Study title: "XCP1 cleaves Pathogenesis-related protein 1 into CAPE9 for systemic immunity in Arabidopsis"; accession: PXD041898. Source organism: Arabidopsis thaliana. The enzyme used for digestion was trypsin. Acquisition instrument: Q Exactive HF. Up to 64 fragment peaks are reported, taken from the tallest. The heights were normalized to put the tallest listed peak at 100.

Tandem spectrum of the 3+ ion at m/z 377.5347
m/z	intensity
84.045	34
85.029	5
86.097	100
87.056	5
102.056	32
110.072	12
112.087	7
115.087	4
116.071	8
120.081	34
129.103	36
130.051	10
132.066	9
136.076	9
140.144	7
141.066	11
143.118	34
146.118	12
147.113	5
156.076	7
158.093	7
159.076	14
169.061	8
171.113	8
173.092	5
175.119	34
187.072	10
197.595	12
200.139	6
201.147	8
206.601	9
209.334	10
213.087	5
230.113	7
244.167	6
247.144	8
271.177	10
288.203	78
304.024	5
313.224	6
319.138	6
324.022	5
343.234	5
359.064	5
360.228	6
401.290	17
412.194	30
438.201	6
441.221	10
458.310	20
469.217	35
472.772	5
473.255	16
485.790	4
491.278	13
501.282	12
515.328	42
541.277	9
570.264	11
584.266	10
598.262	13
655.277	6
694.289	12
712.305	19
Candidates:
1. EGSRGEGGILR	0.99
Modifications: none | Monoisotopic mass: 1129.5840 Da | Error: -1.5 ppm | Explained intensity: 62% | Backbone bonds with an ion: 7 of 10 | Protein: Succinate dehydrogenase [ubiquinone] flavoprotein subunit 1, mitochondrial (SDH1-1, O82663) | Protein positions: 298-308 | Organism: Arabidopsis thaliana | Precursor neutral mass: 1129.582 Da | Residues the ladder does not order: S3-E6
Assignments:
immonium E-H2O	84.045
immonium L/I	86.097
a1	102.056
immonium R-NH3	112.087
internal-GI-CO	143.118
y1-NH3	158.093
a2	159.076
b2-H2O	169.061
internal-GI	171.113
y1	175.119
b2	187.072
y3++	201.147
b4-H2O++	206.601
y2-NH3	271.177
y2	288.203
y3	401.290
b4-H2O	412.194
y4	458.310
b5-H2O	469.217
y9++	472.772
y10++	501.282
y5	515.328
b6-H2O	598.262
b7-H2O	655.277
b8-H2O	712.305